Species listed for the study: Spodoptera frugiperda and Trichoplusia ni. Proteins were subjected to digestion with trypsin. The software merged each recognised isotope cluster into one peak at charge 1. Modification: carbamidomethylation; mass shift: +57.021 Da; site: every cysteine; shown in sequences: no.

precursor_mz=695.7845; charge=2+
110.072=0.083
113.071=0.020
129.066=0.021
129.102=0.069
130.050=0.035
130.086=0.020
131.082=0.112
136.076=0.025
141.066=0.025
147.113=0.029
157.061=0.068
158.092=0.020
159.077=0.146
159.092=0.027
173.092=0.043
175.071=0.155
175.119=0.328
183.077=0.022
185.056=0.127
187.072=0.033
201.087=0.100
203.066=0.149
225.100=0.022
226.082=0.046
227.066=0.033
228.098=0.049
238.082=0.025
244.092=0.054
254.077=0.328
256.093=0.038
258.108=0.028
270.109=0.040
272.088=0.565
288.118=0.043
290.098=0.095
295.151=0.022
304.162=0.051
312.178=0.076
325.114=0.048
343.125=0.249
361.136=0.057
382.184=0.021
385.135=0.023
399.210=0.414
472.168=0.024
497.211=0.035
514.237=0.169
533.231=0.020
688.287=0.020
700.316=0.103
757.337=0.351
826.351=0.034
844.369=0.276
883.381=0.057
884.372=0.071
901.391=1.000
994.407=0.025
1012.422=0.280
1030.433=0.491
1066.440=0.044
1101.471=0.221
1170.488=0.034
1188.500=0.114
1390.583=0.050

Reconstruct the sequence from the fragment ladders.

A precursor at m/z 695.7845 with charge 2+ means a neutral mass of 1389.554 Da.

y ladder, starting at 19.018 for water plus a proton, read from the C-terminus:
y1 175.119: +156.101 = R
y2 312.178: +137.059 = H
y3 399.210: +87.032 = S
y4 514.237: +115.027 = D
y5 700.316: +186.079 = W
y6 757.337: +57.021 = G
y7 844.369: +87.032 = S
y8 901.391: +57.022 = G
y9 1030.433: +129.042 = E
y10 1101.471: +71.038 = A
y11 1188.500: +87.029 = S
Difference between MH+ and the last y ion: 202.06 = a gap (could be A + M, or D + S, in either order)

The b-ion series, read from the N-terminus, with a start of 1.007 (one proton):
b2 203.066: +202.059 = a gap (could be A + M, or D + S, in either order)
b3 290.098: +87.032 = S
b4 361.136: +71.038 = A

Reading, N- to C-terminus: <202.059>SAEGSGWDSHR (unresolved stretches are given as masses).

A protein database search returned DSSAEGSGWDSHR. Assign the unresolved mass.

Gap 202.059 -> DS (202.059)
Its calculated mass is 1389.555 Da, and the precursor gives 1389.554.

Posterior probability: 99%
Assigned peaks: 110.072 -> imm(H), 131.082 -> SA-CO internal, 141.066 -> SA-H2O internal, 158.092 -> y1-NH3, 159.077 -> SA internal, 159.092 -> imm(W), 173.092 -> AE-CO internal, 175.071 -> a2, 175.119 -> y1, 183.077 -> AE-H2O internal, 185.056 -> b2-H2O, 187.072 -> EG internal, 201.087 -> AE internal, 203.066 -> b2, 225.100 -> SH internal, 258.108 -> AEG internal, 270.109 -> SAE-H2O internal, 272.088 -> b3-H2O, 288.118 -> SAE internal, 290.098 -> b3, 295.151 -> y2-NH3, 312.178 -> y2, 343.125 -> b4-H2O, 361.136 -> b4, 382.184 -> y3-NH3, 399.210 -> y3, 472.168 -> b5-H2O, 497.211 -> y4-NH3, 514.237 -> y4, 700.316 -> y5, 757.337 -> y6, 844.369 -> y7, 883.381 -> y8-H2O, 884.372 -> y8-NH3, 901.391 -> y8, 1012.422 -> y9-H2O, 1030.433 -> y9, 1101.471 -> y10, 1170.488 -> y11-H2O, 1188.500 -> y11